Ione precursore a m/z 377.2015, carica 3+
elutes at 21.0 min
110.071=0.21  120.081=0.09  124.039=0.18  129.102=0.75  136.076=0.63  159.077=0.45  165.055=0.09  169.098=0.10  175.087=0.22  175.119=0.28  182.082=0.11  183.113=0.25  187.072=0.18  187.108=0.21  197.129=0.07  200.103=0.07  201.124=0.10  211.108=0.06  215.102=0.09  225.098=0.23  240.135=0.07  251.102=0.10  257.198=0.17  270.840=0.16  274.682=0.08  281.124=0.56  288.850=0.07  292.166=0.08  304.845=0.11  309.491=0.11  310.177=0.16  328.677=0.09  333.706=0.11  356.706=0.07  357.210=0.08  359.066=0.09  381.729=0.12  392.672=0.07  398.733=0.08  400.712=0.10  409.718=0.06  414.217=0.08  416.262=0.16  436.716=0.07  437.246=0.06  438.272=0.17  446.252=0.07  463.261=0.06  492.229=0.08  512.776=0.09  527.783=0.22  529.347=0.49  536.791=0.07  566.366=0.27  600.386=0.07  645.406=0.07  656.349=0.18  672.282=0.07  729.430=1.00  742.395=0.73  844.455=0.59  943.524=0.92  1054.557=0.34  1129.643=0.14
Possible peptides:
- GEVDYKKKY: 0.99
PTMs: none; Theoretical neutral mass: 1128.5815 Da; Matched intensity: 45%; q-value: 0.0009; Source protein: INO80 complex subunit E (INO80E, Q8NBZ0); Position in protein: 7-15; Species: Homo sapiens; Observed mass: 1128.583 Da
Marked peaks: 136.076 (immonium Y), 159.077 (a2), 182.082 (y1), 187.072 (b2), 187.108 (internal VD-CO), 215.102 (internal VD), 257.198 (internal KK), 292.166 (y2-H2O), 310.177 (y2), 356.706 (y5-NH3^2+), 414.217 (y6-NH3^2+), 438.272 (y3), 463.261 (y7-H2O^2+), 527.783 (y8-H2O^2+), 536.791 (y8^2+), 566.366 (y4), 729.430 (y5), 844.455 (y6), 943.524 (y7), 1054.557 (y8-H2O)

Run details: The biological source of the sample is Homo sapiens. Sample details: material: primary tumor tissue (colon); clinical group: colorectal adenocarcinoma; extract: HLA class I peptides (W6/32 immunoprecipitation). Proteolytic digestion was not part of the sample preparation. The instrument was Orbitrap Ascend.